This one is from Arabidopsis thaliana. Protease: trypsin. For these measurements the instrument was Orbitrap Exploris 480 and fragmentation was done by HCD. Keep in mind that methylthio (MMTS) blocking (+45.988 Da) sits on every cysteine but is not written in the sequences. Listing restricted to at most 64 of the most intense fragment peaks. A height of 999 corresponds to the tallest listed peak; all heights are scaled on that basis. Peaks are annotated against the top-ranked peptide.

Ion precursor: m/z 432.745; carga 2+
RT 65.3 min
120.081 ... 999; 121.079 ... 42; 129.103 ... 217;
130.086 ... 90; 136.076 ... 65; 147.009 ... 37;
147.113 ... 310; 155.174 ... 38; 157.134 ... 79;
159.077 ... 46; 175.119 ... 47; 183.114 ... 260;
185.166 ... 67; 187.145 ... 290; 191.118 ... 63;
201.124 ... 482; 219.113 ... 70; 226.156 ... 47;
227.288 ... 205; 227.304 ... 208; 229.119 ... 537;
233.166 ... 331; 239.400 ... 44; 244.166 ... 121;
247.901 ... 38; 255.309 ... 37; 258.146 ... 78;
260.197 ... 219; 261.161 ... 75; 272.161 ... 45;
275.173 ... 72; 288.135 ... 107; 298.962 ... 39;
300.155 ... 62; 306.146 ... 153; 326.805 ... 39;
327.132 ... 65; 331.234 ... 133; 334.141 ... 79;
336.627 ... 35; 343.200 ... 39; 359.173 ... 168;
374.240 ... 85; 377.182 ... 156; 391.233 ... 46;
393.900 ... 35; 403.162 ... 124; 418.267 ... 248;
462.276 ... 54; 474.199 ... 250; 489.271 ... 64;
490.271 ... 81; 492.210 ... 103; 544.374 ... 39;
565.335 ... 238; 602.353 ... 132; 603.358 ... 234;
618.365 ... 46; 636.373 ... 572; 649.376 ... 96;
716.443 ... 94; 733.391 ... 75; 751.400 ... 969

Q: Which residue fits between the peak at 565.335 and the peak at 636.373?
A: The separation is 71.038, consistent with alanine (A) at residue mass 71.037.

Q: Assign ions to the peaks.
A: y1 +K at 147.113, y2 +I at 260.197, y3 +A at 331.234, y4 +S at 418.267, y5 +F at 565.335, y6 +A at 636.373, y7 +D at 751.400, b2 +LD at 229.119, b3 +A at 300.155, y1-18 at 129.103, y1-17 at 130.086, y6-18 at 618.365, y7-18 at 733.391, a2 at 201.124, a3 at 272.161, internal-SA at 159.077, internal-AF-28 at 191.118, internal-AF at 219.113, internal-AFS-18 at 288.135, internal-AFS at 306.146, internal-DAF at 334.141, internal-AFSA at 377.182, imm F at 120.081

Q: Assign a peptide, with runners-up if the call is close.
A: LDAFSAIK
Estimated confidence: 99%

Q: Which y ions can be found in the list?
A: y1, y2, y3, y4, y5, y6 and y7.